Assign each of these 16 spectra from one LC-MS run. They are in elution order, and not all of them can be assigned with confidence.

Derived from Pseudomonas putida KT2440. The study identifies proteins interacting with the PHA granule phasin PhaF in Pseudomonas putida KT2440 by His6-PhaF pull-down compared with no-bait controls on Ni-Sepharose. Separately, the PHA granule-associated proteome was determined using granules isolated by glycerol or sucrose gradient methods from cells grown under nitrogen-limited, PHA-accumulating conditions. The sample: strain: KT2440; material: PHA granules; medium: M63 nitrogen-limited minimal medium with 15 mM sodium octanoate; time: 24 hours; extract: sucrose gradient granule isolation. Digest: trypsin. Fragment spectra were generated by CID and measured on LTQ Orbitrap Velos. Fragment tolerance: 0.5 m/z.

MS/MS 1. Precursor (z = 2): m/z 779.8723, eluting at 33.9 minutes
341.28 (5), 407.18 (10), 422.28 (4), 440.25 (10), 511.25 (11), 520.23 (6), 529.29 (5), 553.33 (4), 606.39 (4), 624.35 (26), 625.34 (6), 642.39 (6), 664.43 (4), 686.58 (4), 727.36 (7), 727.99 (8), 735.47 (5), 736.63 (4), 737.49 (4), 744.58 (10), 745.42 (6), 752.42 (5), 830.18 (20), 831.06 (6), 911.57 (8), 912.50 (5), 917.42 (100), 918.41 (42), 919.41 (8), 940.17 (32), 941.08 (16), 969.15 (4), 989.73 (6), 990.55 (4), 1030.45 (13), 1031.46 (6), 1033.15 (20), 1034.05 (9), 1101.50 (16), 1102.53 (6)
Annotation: 520.23 = y5; 917.42 = y9; 1030.45 = y10; 1101.50 = y11; 529.29 = b6; 642.39 = b7; 341.28 = b4-H2O; 440.25 = b5-H2O; 511.25 = b6-H2O; 624.35 = b7-H2O; 625.34 = b7-H2O M+1; 918.41 = y9 M+1; 1031.46 = y10 M+1; 1102.53 = y11 M+1
Likeliest peptide: EGATVAIPNEGSNSGR, 0.90
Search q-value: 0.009; Taxon: Pseudomonas putida

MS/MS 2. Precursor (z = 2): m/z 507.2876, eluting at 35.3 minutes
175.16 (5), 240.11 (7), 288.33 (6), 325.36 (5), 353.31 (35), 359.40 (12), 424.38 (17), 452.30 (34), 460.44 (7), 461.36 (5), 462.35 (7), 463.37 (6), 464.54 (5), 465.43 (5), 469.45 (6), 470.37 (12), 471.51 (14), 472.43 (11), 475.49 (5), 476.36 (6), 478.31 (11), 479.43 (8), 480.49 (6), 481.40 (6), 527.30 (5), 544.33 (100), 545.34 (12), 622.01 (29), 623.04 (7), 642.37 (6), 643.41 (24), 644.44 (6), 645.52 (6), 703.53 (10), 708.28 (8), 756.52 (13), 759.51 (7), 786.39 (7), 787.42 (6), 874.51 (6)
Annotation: 175.16 = y1; 288.33 = y2; 359.40 = y3; 544.33 = y5; 643.41 = y6; 756.52 = y7; 470.37 = b4; 240.11 = b2-H2O; 353.31 = b3-H2O; 452.30 = b4-H2O; 708.28 = b7-H2O; 545.34 = y5 M+1; 644.44 = y6 M+1
Likeliest peptide: EQLVGQALR, 0.99
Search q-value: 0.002; Taxon: Pseudomonas putida

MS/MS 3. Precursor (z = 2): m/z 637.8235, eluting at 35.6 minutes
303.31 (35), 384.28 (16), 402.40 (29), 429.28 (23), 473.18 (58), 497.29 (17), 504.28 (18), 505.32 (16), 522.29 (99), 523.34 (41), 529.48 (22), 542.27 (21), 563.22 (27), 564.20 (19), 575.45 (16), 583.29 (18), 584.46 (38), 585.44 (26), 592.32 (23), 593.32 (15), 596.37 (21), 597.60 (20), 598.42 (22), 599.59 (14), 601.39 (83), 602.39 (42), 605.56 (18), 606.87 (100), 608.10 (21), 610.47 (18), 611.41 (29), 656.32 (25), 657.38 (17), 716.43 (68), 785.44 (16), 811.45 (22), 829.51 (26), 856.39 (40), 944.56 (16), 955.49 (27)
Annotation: -
Likeliest peptide: no confident match

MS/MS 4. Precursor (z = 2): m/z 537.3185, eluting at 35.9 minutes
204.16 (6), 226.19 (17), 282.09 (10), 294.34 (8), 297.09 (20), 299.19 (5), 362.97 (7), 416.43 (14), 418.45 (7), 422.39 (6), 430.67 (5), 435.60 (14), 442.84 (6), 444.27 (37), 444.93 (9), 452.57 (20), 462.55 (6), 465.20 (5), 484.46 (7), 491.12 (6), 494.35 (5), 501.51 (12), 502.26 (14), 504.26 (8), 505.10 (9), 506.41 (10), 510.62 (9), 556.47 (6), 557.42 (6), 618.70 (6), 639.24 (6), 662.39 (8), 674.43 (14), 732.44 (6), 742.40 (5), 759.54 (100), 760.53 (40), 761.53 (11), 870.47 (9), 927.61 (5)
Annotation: 204.16 = y2; 416.43 = y4; 662.39 = y6; 759.54 = y7; 444.27 = y8++; 502.26 = y9++; 870.47 = b8; 927.61 = b9; 742.40 = y7-NH3; 297.09 = b3-H2O; 760.53 = y7 M+1
Likeliest peptide: ADKPFVLVGK, 0.98
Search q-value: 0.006; Taxon: Pseudomonas putida

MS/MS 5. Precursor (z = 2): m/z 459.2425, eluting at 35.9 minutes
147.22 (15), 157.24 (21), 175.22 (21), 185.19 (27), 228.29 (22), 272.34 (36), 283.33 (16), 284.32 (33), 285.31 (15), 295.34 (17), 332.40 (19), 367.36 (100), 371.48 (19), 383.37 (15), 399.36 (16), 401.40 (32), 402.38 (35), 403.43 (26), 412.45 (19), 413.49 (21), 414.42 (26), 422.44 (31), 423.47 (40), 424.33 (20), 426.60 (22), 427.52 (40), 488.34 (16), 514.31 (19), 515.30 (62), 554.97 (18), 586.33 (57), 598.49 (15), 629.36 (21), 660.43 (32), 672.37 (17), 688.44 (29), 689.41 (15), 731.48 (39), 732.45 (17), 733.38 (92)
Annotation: 175.22 = y1; 272.34 = y2; 401.40 = y3; 515.30 = y4; 586.33 = y5; 733.38 = y6; 367.36 = y6++; 185.19 = b2; 332.40 = b3; 383.37 = y3-H2O; 629.36 = b6-NH3; 157.24 = a2 or y1-H2O
Likeliest peptide: ALFANEPR, 0.99
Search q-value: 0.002; Taxon: Pseudomonas putida

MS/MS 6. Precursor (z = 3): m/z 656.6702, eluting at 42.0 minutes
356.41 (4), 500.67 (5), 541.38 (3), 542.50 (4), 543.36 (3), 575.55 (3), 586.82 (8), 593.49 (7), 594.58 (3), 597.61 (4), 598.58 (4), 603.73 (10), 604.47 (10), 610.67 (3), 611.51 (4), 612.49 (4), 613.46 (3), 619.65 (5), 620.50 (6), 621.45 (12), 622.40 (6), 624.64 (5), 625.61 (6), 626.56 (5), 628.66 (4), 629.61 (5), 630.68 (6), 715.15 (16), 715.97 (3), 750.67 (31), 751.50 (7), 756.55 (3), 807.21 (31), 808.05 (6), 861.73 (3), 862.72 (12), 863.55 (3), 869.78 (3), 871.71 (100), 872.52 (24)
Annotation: 593.49 = y13++; 715.15 = y15++; 750.67 = y16++; 807.21 = y17++; 871.71 = y18++; 862.72 = y18-H2O++ or y18-NH3++
Likeliest peptide: LIEIANETGADAISHGATGK, 0.80; anything else, 0.20

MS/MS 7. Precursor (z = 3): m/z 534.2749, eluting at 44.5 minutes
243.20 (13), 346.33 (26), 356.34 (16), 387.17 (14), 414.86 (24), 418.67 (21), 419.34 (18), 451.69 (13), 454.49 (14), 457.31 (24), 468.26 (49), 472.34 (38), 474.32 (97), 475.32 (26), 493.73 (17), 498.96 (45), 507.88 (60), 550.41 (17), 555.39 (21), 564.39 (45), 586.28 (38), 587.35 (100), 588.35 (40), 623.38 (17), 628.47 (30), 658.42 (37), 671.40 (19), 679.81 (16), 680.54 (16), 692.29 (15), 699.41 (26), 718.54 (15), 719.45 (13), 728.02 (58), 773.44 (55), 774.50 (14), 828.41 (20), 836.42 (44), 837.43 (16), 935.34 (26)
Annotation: 587.35 = y6; 658.42 = y7; 773.44 = y8; 387.17 = y8++; 493.73 = y10++; 692.29 = y13++; 828.41 = b7; 414.86 = b7++; 472.34 = b8++; 507.88 = b9++; 671.40 = b13++; 728.02 = b14++; 243.20 = y2-NH3; 498.96 = b9-H2O++; 588.35 = y6 M+1; 774.50 = y8 M+1
Likeliest peptide: AFYM[Oxidation]SLVDAAGQAIK, 0.65; anything else, 0.35

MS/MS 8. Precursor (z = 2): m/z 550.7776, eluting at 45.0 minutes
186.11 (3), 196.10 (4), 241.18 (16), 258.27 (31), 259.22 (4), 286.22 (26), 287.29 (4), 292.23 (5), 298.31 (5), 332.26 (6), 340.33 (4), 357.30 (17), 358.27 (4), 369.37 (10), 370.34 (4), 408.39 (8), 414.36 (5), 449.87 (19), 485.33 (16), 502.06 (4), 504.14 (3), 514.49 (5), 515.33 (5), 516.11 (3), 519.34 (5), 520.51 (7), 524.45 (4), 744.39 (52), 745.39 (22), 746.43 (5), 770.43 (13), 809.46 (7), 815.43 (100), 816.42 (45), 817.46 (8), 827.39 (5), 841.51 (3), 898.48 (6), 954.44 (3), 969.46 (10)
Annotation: 744.39 = y6; 815.43 = y7; 408.39 = y7++; 286.22 = b2; 357.30 = b3; 954.44 = b8; 186.11 = y2-H2O; 258.27 = a2; 358.27 = b3 M+1; 745.39 = y6 M+1; 816.42 = y7 M+1
Likeliest peptide: WVAPEQWGK, 0.60; anything else, 0.40

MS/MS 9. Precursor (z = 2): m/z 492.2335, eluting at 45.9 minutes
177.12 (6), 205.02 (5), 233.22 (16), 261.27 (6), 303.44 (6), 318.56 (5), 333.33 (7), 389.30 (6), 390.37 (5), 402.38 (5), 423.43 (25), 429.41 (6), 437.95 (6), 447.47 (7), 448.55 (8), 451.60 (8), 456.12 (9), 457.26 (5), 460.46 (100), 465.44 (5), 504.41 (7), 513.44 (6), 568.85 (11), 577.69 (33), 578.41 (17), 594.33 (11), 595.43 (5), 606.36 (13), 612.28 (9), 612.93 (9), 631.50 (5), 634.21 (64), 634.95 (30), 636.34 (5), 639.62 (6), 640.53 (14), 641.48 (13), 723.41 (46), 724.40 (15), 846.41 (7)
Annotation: 333.33 = y2; 594.33 = y4; 723.41 = y5; 261.27 = b2; 504.41 = b4; 233.22 = a2; 595.43 = y4 M+1; 724.40 = y5 M+1
Likeliest peptide: M[Oxidation]IENFWK, 0.50; anything else, 0.50

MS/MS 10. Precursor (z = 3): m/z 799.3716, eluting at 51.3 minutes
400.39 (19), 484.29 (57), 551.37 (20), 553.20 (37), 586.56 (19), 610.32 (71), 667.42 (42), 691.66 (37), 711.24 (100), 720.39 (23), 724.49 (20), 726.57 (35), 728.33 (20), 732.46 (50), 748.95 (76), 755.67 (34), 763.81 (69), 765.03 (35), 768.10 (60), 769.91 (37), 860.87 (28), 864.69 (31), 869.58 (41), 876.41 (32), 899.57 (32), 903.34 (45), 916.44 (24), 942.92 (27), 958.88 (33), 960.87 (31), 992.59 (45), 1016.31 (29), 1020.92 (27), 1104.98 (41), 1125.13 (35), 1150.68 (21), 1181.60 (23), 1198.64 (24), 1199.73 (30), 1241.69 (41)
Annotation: -
Likeliest peptide: none found

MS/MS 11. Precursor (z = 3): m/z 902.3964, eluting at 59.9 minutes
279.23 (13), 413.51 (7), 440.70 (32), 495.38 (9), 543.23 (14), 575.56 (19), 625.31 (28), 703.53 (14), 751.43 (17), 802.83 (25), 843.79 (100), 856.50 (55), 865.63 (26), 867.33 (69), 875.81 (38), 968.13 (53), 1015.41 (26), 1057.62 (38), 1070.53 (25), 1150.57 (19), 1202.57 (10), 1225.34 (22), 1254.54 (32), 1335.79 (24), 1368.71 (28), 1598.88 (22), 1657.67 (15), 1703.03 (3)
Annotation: -
Likeliest peptide: no reliable match

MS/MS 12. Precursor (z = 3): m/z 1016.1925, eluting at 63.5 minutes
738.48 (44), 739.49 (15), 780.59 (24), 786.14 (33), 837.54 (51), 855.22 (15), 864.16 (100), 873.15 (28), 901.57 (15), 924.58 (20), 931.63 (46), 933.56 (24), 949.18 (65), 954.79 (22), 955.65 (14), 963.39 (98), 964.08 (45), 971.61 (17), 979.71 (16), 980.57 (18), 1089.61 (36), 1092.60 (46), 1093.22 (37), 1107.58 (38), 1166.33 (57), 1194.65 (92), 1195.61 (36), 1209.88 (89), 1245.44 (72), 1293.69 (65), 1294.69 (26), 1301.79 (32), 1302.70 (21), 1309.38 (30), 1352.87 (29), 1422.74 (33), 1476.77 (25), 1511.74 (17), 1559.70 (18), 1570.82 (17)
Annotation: -
Likeliest peptide: unidentified

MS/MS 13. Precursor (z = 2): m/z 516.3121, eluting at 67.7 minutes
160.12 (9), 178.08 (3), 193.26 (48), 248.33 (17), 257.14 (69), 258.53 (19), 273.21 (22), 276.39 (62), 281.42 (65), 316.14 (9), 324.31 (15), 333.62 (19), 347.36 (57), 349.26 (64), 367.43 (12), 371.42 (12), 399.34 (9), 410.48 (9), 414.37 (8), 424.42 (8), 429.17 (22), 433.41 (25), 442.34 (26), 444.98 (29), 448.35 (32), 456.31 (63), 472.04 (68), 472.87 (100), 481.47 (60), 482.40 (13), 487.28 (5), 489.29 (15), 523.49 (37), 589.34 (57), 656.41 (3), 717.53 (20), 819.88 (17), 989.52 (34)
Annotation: -
Likeliest peptide: unidentified

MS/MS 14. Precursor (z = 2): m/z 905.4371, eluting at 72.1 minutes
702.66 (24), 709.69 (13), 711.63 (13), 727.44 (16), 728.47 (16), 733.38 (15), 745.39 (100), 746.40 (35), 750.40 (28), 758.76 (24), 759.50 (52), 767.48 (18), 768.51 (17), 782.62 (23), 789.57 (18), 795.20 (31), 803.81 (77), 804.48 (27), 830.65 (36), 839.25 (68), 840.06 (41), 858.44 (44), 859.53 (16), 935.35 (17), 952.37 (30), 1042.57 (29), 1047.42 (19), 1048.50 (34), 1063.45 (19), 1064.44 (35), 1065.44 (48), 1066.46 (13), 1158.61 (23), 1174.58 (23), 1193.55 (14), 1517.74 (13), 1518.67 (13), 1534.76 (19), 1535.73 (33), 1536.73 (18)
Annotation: -
Likeliest peptide: unidentified

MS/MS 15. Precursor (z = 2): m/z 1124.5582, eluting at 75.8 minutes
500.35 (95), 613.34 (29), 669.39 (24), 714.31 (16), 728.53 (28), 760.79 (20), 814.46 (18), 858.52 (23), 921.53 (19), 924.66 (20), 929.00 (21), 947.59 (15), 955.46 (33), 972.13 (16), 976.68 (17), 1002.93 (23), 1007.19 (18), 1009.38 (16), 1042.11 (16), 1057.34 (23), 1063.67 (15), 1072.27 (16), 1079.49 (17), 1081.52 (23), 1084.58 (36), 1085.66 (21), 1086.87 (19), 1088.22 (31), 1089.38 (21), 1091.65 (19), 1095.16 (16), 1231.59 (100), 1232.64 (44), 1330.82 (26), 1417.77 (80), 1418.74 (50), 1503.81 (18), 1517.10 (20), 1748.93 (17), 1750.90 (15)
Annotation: 500.35 = y4; 613.34 = y5; 728.53 = y6; 955.46 = y8; 1084.58 = y9; 1231.59 = y10; 1330.82 = y11; 1417.77 = y12; 921.53 = y16++; 1002.93 = y17++; 1748.93 = b15; 714.31 = b6-H2O; 814.46 = b7-NH3; 1503.81 = b13-NH3; 1085.66 = y9 M+1; 1232.64 = y10 M+1; 1418.74 = y12 M+1
Likeliest peptide: ENYPDLVSVFEQVDLPIDR, 0.99
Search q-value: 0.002; Taxon: Pseudomonas putida

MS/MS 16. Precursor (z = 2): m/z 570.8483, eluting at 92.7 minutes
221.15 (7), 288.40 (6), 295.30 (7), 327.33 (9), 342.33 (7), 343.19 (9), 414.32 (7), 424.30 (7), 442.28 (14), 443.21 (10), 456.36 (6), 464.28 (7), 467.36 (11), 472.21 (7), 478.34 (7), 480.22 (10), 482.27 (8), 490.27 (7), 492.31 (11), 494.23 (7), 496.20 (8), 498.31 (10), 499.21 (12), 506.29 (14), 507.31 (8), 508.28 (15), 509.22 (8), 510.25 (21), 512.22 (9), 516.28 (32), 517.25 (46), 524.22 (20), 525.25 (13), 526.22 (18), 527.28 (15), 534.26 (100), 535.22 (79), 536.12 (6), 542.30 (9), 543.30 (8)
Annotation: -
Likeliest peptide: unidentified